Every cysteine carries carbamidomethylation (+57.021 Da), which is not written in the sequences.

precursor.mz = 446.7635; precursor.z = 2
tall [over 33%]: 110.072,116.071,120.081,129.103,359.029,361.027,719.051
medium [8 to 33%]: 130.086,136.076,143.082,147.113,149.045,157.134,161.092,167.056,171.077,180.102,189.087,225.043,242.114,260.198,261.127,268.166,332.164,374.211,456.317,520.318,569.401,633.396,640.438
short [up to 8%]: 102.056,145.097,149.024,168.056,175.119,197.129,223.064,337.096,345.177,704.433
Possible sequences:
  STALM(+15.99)LIK: high, 99%
Formula: C39H73N9O12S | Precursor mass error: +2.8 ppm | Cleavages seen: 5 of 7 | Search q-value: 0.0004 | Source protein: Lipopolysaccharide biosynthesis protein (TPE_1068, S6A8C0) | Order taken from the database: S1-T2, M5-L6
Fragment annotation: 129.103 -> y1-18; 130.086 -> y1-17; 147.113 -> y1; 161.092 -> a2; 171.077 -> b2-18; 189.087 -> b2; 242.114 -> b3-18; 260.198 -> y2; 332.164 -> internal ALM(+15.99); 374.211 -> internal LM(+15.99)L; 456.317 -> y4-64; 520.318 -> y4; 569.401 -> y5-64; 633.396 -> y5; 640.438 -> y6-64; 704.433 -> y6

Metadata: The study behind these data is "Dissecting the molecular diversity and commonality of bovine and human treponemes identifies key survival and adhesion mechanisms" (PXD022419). Sample conditions: organism: Treponema pedis; material: cell pellet. Digest: trypsin. MS instrument: Q Exactive.